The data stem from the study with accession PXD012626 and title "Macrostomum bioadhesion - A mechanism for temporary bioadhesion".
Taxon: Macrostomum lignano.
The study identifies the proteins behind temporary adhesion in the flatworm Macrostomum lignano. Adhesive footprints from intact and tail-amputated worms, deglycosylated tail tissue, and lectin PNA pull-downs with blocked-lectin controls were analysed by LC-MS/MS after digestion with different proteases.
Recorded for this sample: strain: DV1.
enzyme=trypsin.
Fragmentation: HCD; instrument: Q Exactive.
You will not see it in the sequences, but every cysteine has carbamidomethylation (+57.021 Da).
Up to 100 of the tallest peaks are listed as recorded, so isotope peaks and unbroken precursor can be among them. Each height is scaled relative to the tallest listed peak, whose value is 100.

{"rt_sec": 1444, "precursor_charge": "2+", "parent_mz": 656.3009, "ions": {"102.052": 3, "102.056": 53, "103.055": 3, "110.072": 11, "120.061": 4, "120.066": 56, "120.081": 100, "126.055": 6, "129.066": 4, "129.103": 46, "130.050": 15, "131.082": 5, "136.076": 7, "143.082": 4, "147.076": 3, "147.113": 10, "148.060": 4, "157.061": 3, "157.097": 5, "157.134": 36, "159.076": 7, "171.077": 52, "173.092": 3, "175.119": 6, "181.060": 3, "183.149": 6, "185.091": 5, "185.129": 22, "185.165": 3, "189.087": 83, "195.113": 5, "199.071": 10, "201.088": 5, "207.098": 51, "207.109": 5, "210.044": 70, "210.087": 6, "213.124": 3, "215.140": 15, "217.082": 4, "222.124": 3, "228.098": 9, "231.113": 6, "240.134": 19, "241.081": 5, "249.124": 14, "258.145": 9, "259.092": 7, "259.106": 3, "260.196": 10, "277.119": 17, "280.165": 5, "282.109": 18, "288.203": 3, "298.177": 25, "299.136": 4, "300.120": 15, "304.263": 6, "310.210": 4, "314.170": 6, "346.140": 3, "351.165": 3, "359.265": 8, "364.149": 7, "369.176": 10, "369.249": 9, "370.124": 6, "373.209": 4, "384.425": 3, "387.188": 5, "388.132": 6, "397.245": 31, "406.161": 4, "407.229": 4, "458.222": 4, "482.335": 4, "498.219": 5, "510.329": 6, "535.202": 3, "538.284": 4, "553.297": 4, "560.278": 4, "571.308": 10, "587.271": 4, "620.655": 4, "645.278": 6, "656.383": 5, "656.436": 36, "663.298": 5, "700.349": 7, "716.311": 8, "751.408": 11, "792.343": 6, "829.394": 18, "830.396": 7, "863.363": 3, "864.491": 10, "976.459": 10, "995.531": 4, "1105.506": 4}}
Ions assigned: 102.056 = y(1)-H2O; 120.066 = y(1); 120.081 = immonium F; 157.134 = a(2); 185.129 = b(2); 189.087 = y(2)-H2O; 207.098 = y(2); 314.170 = b(3); 346.140 = internal FES-H2O; 364.149 = internal FES; 369.176 = internal EKE-H2O; 370.124 = internal EEE-H2O; 387.188 = internal EKE; 388.132 = internal EEE; 406.161 = internal EEF; 458.222 = internal AEKE; 535.202 = internal EEEF; 553.297 = b(5)-H2O; 571.308 = b(5); 700.349 = b(6); 829.394 = b(7); 830.396 = b(7) M+1; 976.459 = b(8); 1105.506 = b(9)
Proposed peptide: LAEKEEEFEST (prob. 0.50) or IAEKEEEFEST (prob. 0.50)
The I/L forms fit the peaks equally well.
Observed mass: 1310.587 Da